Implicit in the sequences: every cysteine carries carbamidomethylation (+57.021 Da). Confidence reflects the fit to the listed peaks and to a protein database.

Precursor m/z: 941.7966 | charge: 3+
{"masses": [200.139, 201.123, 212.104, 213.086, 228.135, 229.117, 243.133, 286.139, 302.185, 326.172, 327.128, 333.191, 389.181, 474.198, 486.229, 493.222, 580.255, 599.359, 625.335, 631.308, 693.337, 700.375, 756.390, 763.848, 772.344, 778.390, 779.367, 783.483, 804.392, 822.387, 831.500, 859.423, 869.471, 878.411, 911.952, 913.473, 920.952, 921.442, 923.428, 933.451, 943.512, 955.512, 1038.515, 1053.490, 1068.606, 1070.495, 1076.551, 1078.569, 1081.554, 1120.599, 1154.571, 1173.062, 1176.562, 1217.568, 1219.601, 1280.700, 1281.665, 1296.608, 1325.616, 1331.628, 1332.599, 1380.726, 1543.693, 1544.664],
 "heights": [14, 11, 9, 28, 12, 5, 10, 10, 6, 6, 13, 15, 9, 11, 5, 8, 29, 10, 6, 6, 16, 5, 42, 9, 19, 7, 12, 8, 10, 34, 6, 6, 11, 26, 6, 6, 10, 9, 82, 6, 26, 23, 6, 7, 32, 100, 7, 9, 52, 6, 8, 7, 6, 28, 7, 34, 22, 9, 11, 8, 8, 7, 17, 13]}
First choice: AKPPLYIGDLPDPDNFFTELSCWK (0.99)
Modified residues: only the fixed ones | Formula: C132H191N29O38S | Monoisotopic mass: 2822.3626 Da | Precursor mass error: +1.9 ppm | Share of listed intensity explained: 56% | Backbone bonds with an ion: 14 of 23 | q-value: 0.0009 | Species: Danio rerio | Precursor neutral mass: 2822.368 Da | Order not fixed by the main ion series: A1-K2, P3-I7, G8-D9, P11-D12, P13-D14, W23-K24
Marked peaks: 333.191 [y2 +WK]; 493.222 [y3 +C]; 580.255 [y4 +S]; 693.337 [y5 +L]; 822.387 [y6 +E]; 923.428 [y7 +T]; 1070.495 [y8 +F]; 1217.568 [y9 +F]; 1331.628 [y10 +N]; 1543.693 [y12 +PD]; 772.344 [y12 2+]; 200.139 [b2 +AK]; 783.483 [b7]; 955.512 [b9 +GD]; 1068.606 [b10 +L]; 1280.700 [b12 +PD]; 201.123 [internal LS]; 213.086 [internal PD]; 229.117 [internal DL]; 243.133 [internal EL]; 286.139 [internal IGD]; 326.172 [internal DLP]; 327.128 [internal PDN]; 474.198 [internal PDNF]

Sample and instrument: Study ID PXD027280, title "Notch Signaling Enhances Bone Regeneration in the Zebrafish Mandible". Taxonomy: Danio rerio. Experimental condition: material: regenerating mandible tissue. Protease for the digest: trypsin. The measurements were made on Q Exactive HF. The software merged each recognised isotope cluster into one peak at charge 1.